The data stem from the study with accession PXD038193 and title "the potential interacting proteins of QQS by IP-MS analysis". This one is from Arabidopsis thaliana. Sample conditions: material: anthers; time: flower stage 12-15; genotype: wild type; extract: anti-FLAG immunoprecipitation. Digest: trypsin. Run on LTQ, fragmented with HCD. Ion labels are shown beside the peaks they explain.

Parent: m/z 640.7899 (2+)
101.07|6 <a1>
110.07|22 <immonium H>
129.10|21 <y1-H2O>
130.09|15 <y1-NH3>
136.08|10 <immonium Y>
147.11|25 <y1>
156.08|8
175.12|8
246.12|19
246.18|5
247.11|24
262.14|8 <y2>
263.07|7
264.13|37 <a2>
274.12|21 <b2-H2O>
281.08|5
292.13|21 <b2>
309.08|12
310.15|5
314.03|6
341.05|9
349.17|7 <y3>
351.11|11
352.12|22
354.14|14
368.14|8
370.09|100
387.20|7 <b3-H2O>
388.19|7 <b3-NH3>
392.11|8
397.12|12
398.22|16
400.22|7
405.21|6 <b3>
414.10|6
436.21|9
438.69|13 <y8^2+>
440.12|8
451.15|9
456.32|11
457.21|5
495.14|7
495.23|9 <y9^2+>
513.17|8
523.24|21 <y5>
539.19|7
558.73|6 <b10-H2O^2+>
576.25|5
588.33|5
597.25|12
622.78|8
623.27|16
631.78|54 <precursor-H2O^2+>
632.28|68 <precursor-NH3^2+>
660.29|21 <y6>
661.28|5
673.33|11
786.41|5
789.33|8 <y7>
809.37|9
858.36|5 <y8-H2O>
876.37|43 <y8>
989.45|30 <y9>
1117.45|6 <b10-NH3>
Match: QYISEHSSSDK - 99%
Chemical formula: C53H81N15O22
Calculated monoisotopic mass: 1279.5681 Da
Mass error: -2.2 ppm
Intensity explained: 52%
Backbone bonds with an ion: 8 of 10
Precursor neutral mass: 1279.565 Da